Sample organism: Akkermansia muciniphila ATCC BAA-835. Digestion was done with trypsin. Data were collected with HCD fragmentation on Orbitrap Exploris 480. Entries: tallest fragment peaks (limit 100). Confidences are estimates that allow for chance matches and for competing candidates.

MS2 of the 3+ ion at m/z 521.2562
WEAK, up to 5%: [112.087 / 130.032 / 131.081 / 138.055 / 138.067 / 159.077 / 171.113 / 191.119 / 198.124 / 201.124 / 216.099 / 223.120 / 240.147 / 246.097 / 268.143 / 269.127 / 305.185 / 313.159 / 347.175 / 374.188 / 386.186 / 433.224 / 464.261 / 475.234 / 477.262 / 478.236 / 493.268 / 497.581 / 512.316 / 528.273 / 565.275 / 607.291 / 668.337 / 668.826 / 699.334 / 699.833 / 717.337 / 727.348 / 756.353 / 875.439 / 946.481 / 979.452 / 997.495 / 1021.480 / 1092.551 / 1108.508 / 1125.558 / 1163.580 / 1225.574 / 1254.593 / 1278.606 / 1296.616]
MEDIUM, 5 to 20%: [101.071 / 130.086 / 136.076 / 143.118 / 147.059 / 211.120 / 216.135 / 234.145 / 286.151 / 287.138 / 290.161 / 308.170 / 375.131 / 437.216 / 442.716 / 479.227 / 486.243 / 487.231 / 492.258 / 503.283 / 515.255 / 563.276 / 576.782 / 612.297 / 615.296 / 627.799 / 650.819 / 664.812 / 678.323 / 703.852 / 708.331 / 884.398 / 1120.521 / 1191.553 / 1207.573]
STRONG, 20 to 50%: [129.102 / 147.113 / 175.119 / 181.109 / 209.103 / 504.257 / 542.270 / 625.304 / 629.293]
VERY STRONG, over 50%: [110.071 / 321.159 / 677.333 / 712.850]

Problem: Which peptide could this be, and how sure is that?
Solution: {"HAVEQYRAQC(pam)ASK": "90%"}

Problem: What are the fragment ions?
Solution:
147.113 → y1
234.145 → y2
305.185 → y3
479.227 → y4
607.291 → y5
678.323 → y6
997.495 → y8
1125.558 → y9
563.276 → y9^2
1254.593 → y10
627.799 → y10^2
677.333 → y11^2
712.850 → y12^2
209.103 → b2
308.170 → b3
437.216 → b4
565.275 → b5
442.716 → b7^2
478.236 → b8^2
542.270 → b9^2
629.293 → b10^2
664.812 → b11^2
708.331 → b12^2
129.102 → y1-18
130.086 → y1-17
216.135 → y2-18
1108.508 → y9-17
668.337 → y11-18^2
668.826 → y11-17^2
703.852 → y12-18^2
290.161 → b3-18
699.334 → b12-18^2
181.109 → a2
515.255 → parent-18^3
131.081 → internal AS-28
143.118 → internal AV-28
159.077 → internal AS
171.113 → internal AV
101.071 → imm. Q
110.071 → imm. H
112.087 → imm. R-17
136.076 → imm. Y
699.833 → b12-18^2 M+1